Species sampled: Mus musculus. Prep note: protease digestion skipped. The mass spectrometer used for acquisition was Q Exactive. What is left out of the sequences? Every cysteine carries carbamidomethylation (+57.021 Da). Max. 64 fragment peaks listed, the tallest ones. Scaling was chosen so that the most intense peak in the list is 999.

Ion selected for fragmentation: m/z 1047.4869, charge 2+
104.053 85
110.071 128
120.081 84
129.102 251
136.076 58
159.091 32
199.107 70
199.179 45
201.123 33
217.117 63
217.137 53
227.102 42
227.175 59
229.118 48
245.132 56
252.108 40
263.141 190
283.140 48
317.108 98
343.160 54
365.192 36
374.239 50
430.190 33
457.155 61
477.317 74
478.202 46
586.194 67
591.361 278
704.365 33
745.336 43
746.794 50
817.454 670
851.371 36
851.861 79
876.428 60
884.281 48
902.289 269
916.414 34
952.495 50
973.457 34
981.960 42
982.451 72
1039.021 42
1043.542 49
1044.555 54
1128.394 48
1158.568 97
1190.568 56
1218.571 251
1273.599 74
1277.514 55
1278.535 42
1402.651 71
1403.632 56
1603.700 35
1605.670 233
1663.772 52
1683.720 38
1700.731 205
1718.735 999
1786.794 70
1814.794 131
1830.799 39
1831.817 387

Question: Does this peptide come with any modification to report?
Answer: The answer is no.

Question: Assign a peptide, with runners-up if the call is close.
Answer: LIIHNPEPEDDESNDLML
Reliability: 99%
Alternatives: none

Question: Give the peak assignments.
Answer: 263.14 is y2 +ML, 1277.51 is y11, 227.18 is b2 +LI, 477.32 is b4 +IH, 591.36 is b5 +N, 817.45 is b7 +PE, 1043.54 is b9 +PE, 1158.57 is b10 +D, 1273.60 is b11 +D, 1402.65 is b12 +E, 745.34 is b13++ +S, 1603.70 is b14 +N, 1718.74 is b15 +D, 1831.82 is b16 +L, 916.41 is b16++, 245.13 is y2-H2O, 1700.73 is b15-H2O, 851.37 is b15-NH3++, 1814.79 is b16-NH3, 199.18 is a2, 199.11 is internal PE-CO, 201.12 is internal DL-CO, 227.10 is internal PE, 229.12 is internal DL, 252.11 is internal HN, 317.11 is internal SND, 343.16 is internal NDL, 365.19 is internal IHN, 430.19 is internal SNDL, 457.16 is internal PEDD, 478.20 is internal HNPE, 586.19 is internal PEDDE, 104.05 is imm M, 110.07 is imm H

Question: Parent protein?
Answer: Kallikrein 1-related peptidase b11 (Klk1b11, P15946), residues 106 to 123.

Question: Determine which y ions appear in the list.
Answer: y2 and y11.

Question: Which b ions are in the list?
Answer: b2, b4, b5, b7, b9, b10, b11, b12, b13, b14, b15 and b16.

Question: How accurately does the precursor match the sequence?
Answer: The expected m/z is 1047.4884, making the error -1.5 ppm.